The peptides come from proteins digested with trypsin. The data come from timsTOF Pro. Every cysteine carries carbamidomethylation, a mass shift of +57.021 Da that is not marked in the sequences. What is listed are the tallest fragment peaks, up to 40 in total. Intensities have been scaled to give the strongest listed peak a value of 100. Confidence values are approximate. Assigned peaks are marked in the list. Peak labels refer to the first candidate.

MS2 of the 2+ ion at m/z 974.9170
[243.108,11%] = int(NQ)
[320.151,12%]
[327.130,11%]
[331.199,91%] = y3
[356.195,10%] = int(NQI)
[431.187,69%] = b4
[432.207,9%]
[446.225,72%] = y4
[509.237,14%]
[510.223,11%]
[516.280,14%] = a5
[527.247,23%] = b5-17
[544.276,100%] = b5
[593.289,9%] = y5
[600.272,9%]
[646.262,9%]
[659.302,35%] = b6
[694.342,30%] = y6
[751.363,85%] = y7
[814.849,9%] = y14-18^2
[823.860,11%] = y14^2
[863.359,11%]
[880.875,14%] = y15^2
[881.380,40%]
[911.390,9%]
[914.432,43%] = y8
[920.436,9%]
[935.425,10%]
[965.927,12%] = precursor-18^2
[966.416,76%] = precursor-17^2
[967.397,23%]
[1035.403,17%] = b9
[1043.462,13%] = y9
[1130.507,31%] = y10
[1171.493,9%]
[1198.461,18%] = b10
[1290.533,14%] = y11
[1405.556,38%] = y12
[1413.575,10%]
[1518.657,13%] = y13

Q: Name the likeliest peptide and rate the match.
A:
#1 STNQIDCSEYGTFDPSK | very strong

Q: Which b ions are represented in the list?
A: b4, b5, b6, b9 and b10.

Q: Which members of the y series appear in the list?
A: y3, y4, y5, y6, y7, y8, y9, y10, y11, y12, y13, y14 and y15.

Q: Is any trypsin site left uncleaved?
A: No.